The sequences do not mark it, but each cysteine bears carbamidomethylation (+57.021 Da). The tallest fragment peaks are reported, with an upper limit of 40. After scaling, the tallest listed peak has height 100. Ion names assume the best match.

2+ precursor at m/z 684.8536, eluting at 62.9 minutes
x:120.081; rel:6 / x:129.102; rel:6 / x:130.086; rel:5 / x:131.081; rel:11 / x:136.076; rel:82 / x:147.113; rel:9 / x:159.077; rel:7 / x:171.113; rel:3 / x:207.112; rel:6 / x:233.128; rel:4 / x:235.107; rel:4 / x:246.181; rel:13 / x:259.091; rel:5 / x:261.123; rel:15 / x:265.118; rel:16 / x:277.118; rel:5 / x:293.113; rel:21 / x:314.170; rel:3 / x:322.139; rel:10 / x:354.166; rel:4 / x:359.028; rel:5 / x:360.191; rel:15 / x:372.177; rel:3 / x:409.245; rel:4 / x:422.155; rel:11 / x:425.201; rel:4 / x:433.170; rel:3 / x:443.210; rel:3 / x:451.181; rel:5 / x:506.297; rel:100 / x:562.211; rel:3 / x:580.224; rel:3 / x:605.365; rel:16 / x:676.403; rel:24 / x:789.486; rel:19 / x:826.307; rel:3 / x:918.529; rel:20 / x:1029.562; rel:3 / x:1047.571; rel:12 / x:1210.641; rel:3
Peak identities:
147.113,y(1)
246.181,y(2)
409.245,y(3)
506.297,y(4)
605.365,y(5)
676.403,y(6)
789.486,y(7)
918.529,y(8)
1047.571,y(9)
1210.641,y(10)
159.077,b(2)
322.139,b(3)
451.181,b(4)
580.224,b(5)
129.102,y(1)-H2O
130.086,y(1)-NH3
1029.562,y(9)-H2O
433.170,b(4)-H2O
562.211,b(5)-H2O
131.081,a(2)
171.113,internal AV
207.112,internal AY-CO
233.128,internal PY-CO
235.107,internal AY
259.091,internal EE
261.123,internal PY
265.118,internal YE-CO
293.113,internal YE
314.170,internal ELA
354.166,internal EEL-H2O
360.191,internal VPY
372.177,internal EEL
422.155,internal YEE
443.210,internal EELA
136.076,imm. Y
Peptide candidates:
1. SAYEELAVPYVK (confidence 99%)
Chemical formula: C64H97N13O20; Precursor error: -3.4 ppm; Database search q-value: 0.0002; Source protein: Tetratricopeptide repeat domain protein (PBR_1988, D8DWF6); Residues: 501-512; Protein's organism: Segatella baroniae; Precursor neutral mass: 1367.693 Da; Order not shown by the fragments: S1-A2

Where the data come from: Organism(s): Segatella baroniae B14. Conditions of this sample: strain: B14; material: cells; medium: M2-B. Protein cleavage by trypsin. Instrument: Q Exactive HF (fragmentation by HCD).